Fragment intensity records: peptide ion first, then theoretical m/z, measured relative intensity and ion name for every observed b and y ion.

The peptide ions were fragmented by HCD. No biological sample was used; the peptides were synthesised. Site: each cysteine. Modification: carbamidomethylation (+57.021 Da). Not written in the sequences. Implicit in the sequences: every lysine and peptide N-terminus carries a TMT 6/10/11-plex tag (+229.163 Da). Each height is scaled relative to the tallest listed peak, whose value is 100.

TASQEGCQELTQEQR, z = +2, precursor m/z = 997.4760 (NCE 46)
175.12 (87) <y1>
303.18 (73) <y2>
331.22 (100) <b1>
402.26 (72) <b2>
432.22 (9) <y3>
489.29 (54) <b3>
560.28 (12) <y4>
617.35 (53) <b4>
661.33 (12) <y5>
746.39 (42) <b5>
774.41 (19) <y6>
803.41 (36) <b6>
903.45 (7) <y7>
963.44 (20) <b7>
1091.50 (13) <b8>
1220.54 (7) <b9>
1248.56 (9) <y10>

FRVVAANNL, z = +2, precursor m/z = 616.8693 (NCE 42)
132.10 (12) <y1>
246.14 (13) <y2>
360.19 (7) <y3>
366.24 (31) <b4++>
377.24 (15) <b1>
401.76 (34) <b5++>
437.28 (35) <b6++>
494.30 (100) <b7++>
533.34 (21) <b2>
551.32 (24) <b8++>
632.41 (9) <b3>
731.48 (15) <b4>
802.51 (30) <b5>
873.55 (25) <b6>
987.59 (35) <b7>
1101.64 (7) <b8>

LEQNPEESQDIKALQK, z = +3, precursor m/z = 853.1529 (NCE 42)
343.25 (74) <b1>
376.28 (62) <y1>
472.30 (100) <b2>
504.33 (41) <y2>
523.36 (15) <y5++>
579.90 (44) <y6++>
600.36 (63) <b3>
617.42 (31) <y3>
637.42 (5) <y7++>
688.46 (44) <y4>
701.45 (2) <y8++>
714.40 (79) <b4>
744.96 (6) <y9++>
809.48 (4) <y10++>
811.45 (4) <b5>
922.53 (9) <y12++>
935.50 (5) <b12++>
940.49 (14) <b6>
971.02 (3) <b13++>
979.55 (3) <y13++>
1027.56 (2) <b14++>
1045.71 (9) <y5>
1069.54 (9) <b7>
1158.80 (5) <y6>
1273.82 (2) <y7>
1284.63 (2) <b9>
1399.65 (12) <b10>
1512.74 (3) <b11>

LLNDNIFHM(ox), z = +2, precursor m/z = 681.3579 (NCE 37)
166.05 (5) <y1>
303.11 (23) <y2>
343.25 (12) <b1>
450.18 (5) <y3>
456.34 (9) <b2>
570.38 (10) <b3>
598.83 (3) <b8++>
677.31 (1) <y5>
685.41 (44) <b4>
799.45 (100) <b5>
912.54 (60) <b6>
1059.60 (39) <b7>

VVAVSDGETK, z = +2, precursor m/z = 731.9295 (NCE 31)
329.24 (100) <b1>
376.28 (59) <y1>
428.31 (47) <b2>
477.32 (38) <y2>
499.34 (78) <b3>
598.41 (51) <b4>
663.39 (93) <y4>
778.41 (17) <y5>
800.47 (76) <b6>
865.45 (84) <y6>
964.51 (38) <y7>
986.54 (41) <b8>
1035.55 (61) <y8>
1134.62 (83) <y9>

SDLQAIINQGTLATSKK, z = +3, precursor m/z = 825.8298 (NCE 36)
317.20 (9) <b1>
367.27 (3) <y2++>
376.28 (26) <y1>
410.79 (7) <y3++>
432.23 (51) <b2>
461.31 (14) <y4++>
496.83 (18) <y5++>
545.31 (23) <b3>
553.37 (16) <y6++>
603.89 (11) <y7++>
632.41 (18) <y8++>
673.37 (48) <b4>
696.43 (15) <y9++>
733.53 (10) <y2>
744.41 (100) <b5>
753.46 (28) <y10++>
810.00 (23) <y11++>
857.49 (92) <b6>
866.54 (10) <y12++>
902.06 (12) <y13++>
921.61 (39) <y4>
966.09 (8) <y14++>
970.58 (45) <b7>
992.65 (45) <y5>
1022.63 (10) <y15++>
1050.61 (5) <b16++>
1080.14 (4) <y16++>
1084.62 (19) <b8>
1105.73 (22) <y6>
1206.78 (10) <y7>
1212.68 (7) <b9>
1263.80 (28) <y8>
1269.70 (3) <b10>
1370.75 (4) <b11>
1391.86 (7) <y9>
1483.83 (2) <b12>
1505.91 (13) <y10>
1554.87 (2) <b13>
1618.99 (7) <y11>
1655.92 (1) <b14>
1732.07 (1) <y12>

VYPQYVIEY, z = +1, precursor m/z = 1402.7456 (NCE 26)
329.24 (18) <b1>
492.30 (64) <b2>
686.34 (2) <y5>
717.41 (27) <b4>
880.48 (57) <b5>
911.45 (30) <y7>
979.55 (100) <b6>
1074.51 (28) <y8>
1092.63 (74) <b7>
1221.67 (73) <b8>

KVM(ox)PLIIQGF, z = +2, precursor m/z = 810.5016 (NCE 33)
166.09 (11) <y1>
223.11 (3) <y2>
351.17 (7) <y3>
464.25 (3) <y4>
522.34 (80) <b5++>
578.88 (100) <b6++>
587.43 (9) <b1>
635.42 (39) <b7++>
686.50 (8) <b2>
699.45 (16) <b8++>
727.96 (4) <b9++>
787.47 (2) <y7>
833.53 (7) <b3>
1043.67 (6) <b5>
1156.75 (8) <b6>
1269.84 (4) <b7>